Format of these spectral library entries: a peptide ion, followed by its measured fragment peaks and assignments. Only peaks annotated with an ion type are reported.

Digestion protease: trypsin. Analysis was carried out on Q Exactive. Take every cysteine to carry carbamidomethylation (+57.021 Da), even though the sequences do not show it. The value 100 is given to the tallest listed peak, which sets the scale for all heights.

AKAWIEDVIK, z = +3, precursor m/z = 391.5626
102.06 28 imm E
129.10 100 y1-H2O
130.09 41 y1-NH3
147.11 63 y1
159.09 22 imm W
182.13 8 b2-H2O
200.14 30 b2
253.17 13 b3-H2O
260.20 46 y2
271.18 15 b3
344.15 25 int EDV
359.27 11 y3
386.22 19 int KAW
429.27 15 a4
457.26 17 b4
474.29 25 y4
585.33 14 y5-H2O
603.34 27 y5
Probability: 99%

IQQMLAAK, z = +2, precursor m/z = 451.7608
101.07 29 imm Q
104.05 24 imm M
129.10 100 y1-H2O
130.09 53 y1-NH3
147.11 76 y1
200.14 30 y2-H2O
201.12 43 y2-NH3
218.15 58 y2
225.12 14 b2-NH3
242.15 22 b2
289.19 52 y3
373.19 15 int QML
388.16 28 int QQM
402.27 34 y4
484.22 13 b4-NH3
533.31 17 y5
644.34 17 y6-NH3
772.41 15 y7-NH3
Probability: 99%

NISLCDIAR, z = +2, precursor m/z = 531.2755
112.09 2 imm R-NH3
133.04 6 imm C(cam)
157.13 1 int IA-CO
158.09 4 y1-NH3
173.13 9 int IS-CO
175.12 22 y1
183.11 19 int IS-H2O
185.13 2 int IA
200.14 76 a2
201.12 4 int IS
211.11 5 b2-NH3
228.13 11 b2
229.13 3 y2-NH3
246.16 5 y2
274.12 2 int LC
276.06 14 int CD
297.16 4 b3-H2O
359.24 25 y3
361.16 4 int SLC
389.15 8 int LCD
474.27 8 y4
476.18 8 int SLCD
634.30 20 y5
747.38 16 y6
816.40 1 b7
817.39 3 y7-NH3
834.41 100 y7
Probability: 99%